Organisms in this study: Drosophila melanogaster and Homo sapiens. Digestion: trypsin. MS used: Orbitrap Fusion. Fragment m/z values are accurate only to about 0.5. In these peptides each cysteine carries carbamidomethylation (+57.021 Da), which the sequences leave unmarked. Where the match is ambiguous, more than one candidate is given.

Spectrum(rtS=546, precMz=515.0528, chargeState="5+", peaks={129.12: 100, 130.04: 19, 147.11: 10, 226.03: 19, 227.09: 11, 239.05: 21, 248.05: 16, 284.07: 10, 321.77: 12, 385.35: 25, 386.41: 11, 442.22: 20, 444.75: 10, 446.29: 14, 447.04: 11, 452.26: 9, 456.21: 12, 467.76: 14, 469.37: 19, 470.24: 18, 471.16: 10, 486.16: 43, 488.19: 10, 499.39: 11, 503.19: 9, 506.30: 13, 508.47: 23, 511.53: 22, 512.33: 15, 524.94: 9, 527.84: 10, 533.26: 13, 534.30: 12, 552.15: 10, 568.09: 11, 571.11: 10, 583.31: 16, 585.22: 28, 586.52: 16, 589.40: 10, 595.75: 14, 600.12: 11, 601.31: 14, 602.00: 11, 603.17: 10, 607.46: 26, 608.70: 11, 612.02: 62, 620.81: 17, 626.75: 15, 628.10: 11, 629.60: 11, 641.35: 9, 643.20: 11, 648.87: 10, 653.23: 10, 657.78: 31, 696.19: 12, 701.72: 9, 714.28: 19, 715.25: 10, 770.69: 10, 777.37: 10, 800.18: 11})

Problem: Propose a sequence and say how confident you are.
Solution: KPEDKGNGESSKPKDEMEVTHTK
Reliability: 99%

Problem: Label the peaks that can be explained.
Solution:
m/z 147.11: y1
m/z 248.05: y2
m/z 486.16: y4
m/z 585.22: y5
m/z 714.28: y6
m/z 657.78: y11++
m/z 226.03: b2
m/z 129.12: y1-H2O
m/z 715.25: y6 isotope

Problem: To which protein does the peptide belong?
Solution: MIP13707p (Caf1-105-RA, D0IQL0, Drosophila melanogaster), residues 513 to 535.

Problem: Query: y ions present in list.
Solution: y1, y2, y4, y5, y6 and y11.

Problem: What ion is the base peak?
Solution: The ion at m/z 129.12 is y1-H2O, corresponding to the last residue (K), charge 1+ after loss of water.